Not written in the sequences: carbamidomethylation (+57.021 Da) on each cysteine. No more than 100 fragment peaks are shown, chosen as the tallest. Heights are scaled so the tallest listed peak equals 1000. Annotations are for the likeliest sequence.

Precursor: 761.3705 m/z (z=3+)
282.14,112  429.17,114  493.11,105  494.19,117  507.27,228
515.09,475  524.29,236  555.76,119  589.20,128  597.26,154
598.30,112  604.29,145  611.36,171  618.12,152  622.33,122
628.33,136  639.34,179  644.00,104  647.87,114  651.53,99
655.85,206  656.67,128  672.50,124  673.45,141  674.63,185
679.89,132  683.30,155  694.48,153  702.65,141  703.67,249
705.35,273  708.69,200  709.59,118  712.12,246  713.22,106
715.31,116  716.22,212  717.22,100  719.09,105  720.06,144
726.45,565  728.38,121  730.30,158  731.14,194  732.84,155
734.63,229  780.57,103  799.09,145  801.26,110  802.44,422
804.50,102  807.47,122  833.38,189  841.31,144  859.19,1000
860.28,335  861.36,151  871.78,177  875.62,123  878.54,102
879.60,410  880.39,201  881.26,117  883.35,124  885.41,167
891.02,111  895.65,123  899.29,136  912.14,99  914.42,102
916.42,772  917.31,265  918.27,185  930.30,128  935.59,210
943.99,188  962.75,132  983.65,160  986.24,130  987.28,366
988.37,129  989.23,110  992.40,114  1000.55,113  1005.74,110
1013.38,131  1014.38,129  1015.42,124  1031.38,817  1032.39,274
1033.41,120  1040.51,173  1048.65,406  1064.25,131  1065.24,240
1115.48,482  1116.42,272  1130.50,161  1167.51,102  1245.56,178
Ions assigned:
  524.29 y4
  639.34 y5 +D
  802.44 y6 +Y
  1031.38 y8 +ND
  1167.51 y9 +K[Label:13C(6)15N(2)]
  1048.65 y16²⁺
  597.26 b5
  859.19 b7 +FD
  987.28 b8 +Q
  1115.48 b9 +Q
  683.30 b11²⁺ +K[Label:13C(6)15N(2)]N
  879.60 b14²⁺ +DYD
  943.99 b15²⁺ +Q
  1000.55 b16²⁺ +L
  841.31 b7-H2O
  860.28 b7 isotope
  988.37 b8 isotope
  1032.39 y8 isotope
  1116.42 b9 isotope
Candidate sequences:
1. SVEDR[Label:13C(6)15N(4)]FDQQK[Label:13C(6)15N(2)]NDYDQLQK[Label:13C(6)15N(2)], 99%
Formula: C77[13C]18H146N20[15N]8O36 | Monoisotopic mass: 2281.0821 Da | Error: +3.3 ppm | Protein match: Desmoplakin (DSP, P15924) | Position in protein: 1127-1144 | Organism: Homo sapiens | Residues whose order the peaks leave open: S1-V2, E3-R5, F6-D7, Q17-K18

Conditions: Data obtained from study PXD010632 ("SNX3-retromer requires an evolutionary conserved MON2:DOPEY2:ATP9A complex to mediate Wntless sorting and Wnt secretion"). The sample analysed here came from Homo sapiens. Sample conditions: strain: RPE-1; material: cell lysate; extract: GFP nanotrap immunoprecipitation; silac channels: GFP (light), GFP-SNX3 (medium), GFP-SNX12 (heavy). Peptides were produced with trypsin as the protease. Which instrument and fragmentation? LTQ Orbitrap Velos and CID. Fragment masses are of low resolution, good to about 0.5 m/z.